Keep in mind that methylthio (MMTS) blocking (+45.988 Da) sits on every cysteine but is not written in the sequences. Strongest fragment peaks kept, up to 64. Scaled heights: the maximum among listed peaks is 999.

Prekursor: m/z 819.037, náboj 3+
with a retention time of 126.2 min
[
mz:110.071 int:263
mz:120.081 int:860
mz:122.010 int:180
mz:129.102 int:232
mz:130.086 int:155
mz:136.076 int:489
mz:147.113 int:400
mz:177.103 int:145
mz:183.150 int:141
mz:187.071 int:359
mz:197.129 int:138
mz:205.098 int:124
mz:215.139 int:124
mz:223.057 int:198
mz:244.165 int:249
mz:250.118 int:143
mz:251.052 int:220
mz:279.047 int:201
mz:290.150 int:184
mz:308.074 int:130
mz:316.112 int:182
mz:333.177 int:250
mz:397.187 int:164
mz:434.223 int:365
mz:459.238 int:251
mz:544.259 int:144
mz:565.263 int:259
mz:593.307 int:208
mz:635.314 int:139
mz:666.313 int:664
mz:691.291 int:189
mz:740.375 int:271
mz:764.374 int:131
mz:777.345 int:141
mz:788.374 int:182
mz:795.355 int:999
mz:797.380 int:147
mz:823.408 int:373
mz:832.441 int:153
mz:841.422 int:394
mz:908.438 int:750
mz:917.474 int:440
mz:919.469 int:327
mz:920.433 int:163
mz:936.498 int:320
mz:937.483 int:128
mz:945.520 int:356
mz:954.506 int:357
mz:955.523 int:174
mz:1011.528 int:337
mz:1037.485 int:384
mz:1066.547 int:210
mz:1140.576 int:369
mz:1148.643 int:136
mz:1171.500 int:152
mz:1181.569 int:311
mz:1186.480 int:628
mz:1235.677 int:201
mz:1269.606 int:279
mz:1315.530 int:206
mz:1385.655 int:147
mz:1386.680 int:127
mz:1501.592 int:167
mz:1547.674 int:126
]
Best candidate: VIHNEFTLGEECELETMTGEK
Confidence: 99%
Mods: only the fixed ones; Elemental formula: C103H163N25O38S3; Calculated monoisotopic mass: 2454.0753 Da; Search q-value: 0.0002; Protein: Fatty acid-binding protein, liver (Fabp1, P02692); Position in protein: 58-78; Taxon: Rattus norvegicus; Observed mass: 2454.089 Da
Peak assignments:
110.071	imm(H)
120.081	imm(F)
129.102	y1-H2O+
130.086	y1-NH3+
147.113	y1+
187.071	int. GE
197.129	int. TL-H2O
215.139	int. TL
251.052	int. EC-CO
279.047	int. EC
316.112	int. GEE
333.177	y3+
434.223	y4+
565.263	y5+
593.307	b5+
635.314	b11++
666.313	y6+
740.375	b6+
777.345	y7-H2O+
795.355	y7+
823.408	b7-H2O+
841.422	b7+
908.438	y8+
936.498	b8-H2O+
937.483	b8-NH3+
954.506	b8+
1011.528	b9+
1037.485	y9+
1140.576	b10+
1186.480	y10+
1269.606	b11+
1315.530	y11+
1501.592	y13+
1547.674	b13+

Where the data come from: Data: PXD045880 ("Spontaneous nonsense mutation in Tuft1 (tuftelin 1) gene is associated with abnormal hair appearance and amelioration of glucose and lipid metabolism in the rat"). This sample is of Rattus norvegicus origin. Sample details: strain: BXH6 recombinant inbred; material: liver; genotype: wild type. Enzymatic digestion was performed using trypsin. The instrument was Orbitrap Exploris 480, and the fragmentation method was HCD.